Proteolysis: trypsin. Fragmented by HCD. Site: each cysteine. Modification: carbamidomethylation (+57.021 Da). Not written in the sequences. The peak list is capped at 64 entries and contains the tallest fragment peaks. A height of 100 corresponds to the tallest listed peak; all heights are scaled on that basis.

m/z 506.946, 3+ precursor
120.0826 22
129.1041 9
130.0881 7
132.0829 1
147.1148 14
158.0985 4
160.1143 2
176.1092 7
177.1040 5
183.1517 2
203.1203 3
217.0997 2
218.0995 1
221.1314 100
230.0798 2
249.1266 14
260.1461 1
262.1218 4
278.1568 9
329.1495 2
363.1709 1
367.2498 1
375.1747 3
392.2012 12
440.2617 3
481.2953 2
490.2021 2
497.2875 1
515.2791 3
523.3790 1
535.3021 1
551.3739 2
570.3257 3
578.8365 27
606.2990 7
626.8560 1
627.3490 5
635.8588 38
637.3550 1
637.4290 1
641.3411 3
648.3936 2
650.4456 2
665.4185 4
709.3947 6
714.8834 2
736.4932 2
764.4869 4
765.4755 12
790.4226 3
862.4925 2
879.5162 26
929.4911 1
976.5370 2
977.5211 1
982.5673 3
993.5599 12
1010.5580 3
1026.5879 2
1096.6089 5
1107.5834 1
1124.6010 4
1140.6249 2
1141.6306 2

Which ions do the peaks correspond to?
147.1148: y1 +K
278.1568: y2 +M
392.2012: y3 +N
606.2990: y5 +VD
790.4226: y7 +AI
578.8365: y10++ +PIR
635.8588: y11++ +N
709.3947: y12++ +F
249.1266: b2 +TF
363.1709: b3 +N
129.1041: y1-H2O
130.0881: y1-NH3
260.1461: y2-H2O
375.1747: y3-NH3
490.2021: y4-NH3
929.4911: y8-NH3
570.3257: y10-NH3++
626.8560: y11-H2O++
627.3490: y11-NH3++
221.1314: a2
230.0798: internal DN
262.1218: internal FN
329.1495: internal VDN
367.2498: internal PIR
481.2953: internal NPIR
551.3739: internal PIRAI
650.4456: internal PIRAIV
120.0826: immonium F

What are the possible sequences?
{"TFNPIRAIVDNMK": 0.99}

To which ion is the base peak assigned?
m/z 221.1314: a2, the first 2 residues (TF), charge 1+, minus CO.